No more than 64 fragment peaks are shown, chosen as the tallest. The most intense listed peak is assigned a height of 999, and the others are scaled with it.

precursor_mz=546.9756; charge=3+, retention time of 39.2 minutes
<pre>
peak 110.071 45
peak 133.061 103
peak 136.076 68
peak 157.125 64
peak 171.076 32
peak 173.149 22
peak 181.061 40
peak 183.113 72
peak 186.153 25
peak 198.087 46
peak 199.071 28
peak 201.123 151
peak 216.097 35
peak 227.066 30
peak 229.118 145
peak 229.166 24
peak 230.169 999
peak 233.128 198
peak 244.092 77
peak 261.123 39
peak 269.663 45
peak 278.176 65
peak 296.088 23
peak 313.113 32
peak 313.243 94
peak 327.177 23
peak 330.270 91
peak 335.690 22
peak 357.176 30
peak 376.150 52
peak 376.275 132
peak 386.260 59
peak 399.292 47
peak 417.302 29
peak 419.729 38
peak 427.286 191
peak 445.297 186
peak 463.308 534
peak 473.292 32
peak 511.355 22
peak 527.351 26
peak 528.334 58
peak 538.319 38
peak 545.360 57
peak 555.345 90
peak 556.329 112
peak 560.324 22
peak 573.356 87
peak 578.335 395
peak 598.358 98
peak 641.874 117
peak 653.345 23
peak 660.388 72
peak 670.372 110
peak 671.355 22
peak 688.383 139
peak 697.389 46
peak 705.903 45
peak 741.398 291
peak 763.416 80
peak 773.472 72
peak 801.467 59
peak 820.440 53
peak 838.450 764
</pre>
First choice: IDQSK[TMT6plex]PYDSK[TMT6plex]
Confidence: 99%
Runners-up: none found
Mods: a TMT 6/10/11-plex tag on K5 and a TMT 6/10/11-plex tag on K10; Elemental formula: C67[13C]8H121N15[15N]2O23; Mass error: +1.2 ppm; Cleavages seen: 9 of 9; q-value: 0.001
Ion assignments: y1 376.275, y2 463.308, y3 578.335, y4 741.398, y5 838.450, y5++ 419.729, y6++ 598.358, y7++ 641.874, y8++ 705.903, y9++ 763.416, b2 229.118, b3 357.176, b5 801.467, y2-H2O 445.297, y3-H2O 560.324, y5-H2O 820.440, y8-NH3++ 697.389, a2 201.123, a5 773.472, int. QS-H2O 198.087, int. QS 216.097, int. PY-CO 233.128, int. DQ 244.092, int. PY 261.123, int. PYD 376.150, int. QSK[TMT6plex]-H2O 555.345, int. QSK[TMT6plex] 573.356, int. DQSK[TMT6plex] 688.383, immonium Y 136.076, cleaved tag 230.169

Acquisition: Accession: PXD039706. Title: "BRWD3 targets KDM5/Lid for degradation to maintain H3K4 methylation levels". Material from Drosophila melanogaster was analysed. Conditions of this sample: material: embryos; time: 18-24 h after egg laying; extract: anti-HA immunoprecipitation; mixed conditions: BRWD3-HA IP and Oregon-R control IP, 3 replicates each. Cleavage enzyme: trypsin. Data were collected with HCD fragmentation on Orbitrap Fusion.